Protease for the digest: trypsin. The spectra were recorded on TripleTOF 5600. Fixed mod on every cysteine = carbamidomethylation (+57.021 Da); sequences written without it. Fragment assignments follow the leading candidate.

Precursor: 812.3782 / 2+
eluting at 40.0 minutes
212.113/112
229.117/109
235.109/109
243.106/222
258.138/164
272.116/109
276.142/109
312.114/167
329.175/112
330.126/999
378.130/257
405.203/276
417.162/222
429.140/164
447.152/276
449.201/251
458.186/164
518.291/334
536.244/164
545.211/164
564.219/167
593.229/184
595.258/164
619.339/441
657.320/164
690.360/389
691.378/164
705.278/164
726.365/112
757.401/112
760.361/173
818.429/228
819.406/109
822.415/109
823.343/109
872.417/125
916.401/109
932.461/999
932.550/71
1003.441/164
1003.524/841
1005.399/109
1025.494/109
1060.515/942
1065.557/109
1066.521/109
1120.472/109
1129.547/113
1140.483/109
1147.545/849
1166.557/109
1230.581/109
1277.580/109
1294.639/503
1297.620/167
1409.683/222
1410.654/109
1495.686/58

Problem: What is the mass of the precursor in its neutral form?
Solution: Applying (m/z − 1.00728) × 2 yields 1622.742 Da.

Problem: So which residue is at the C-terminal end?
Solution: Lysine, written K.

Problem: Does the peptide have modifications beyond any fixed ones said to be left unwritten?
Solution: No modification to report.

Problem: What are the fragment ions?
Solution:
y3 405.203
y4 518.291
y5 619.339
y6 690.360
y7 818.429
y8 932.461
y9 1003.524
y10 1060.515
y11 1147.545
y12 1294.639
b3 330.126
b5 564.219
y11-H2O 1129.547
y12-NH3 1277.580
b3-H2O 312.114
internal-FS 235.109
internal-NQ 243.106
internal-DDF 378.130

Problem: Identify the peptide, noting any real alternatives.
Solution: {"VDDFSGANQATLEEK": 0.99}

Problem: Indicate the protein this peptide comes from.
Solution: Thioredoxin (LOC110500479, A0A8C7T8Z7), residues 146 to 160; the same sequence is also encoded elsewhere (other genes: 1).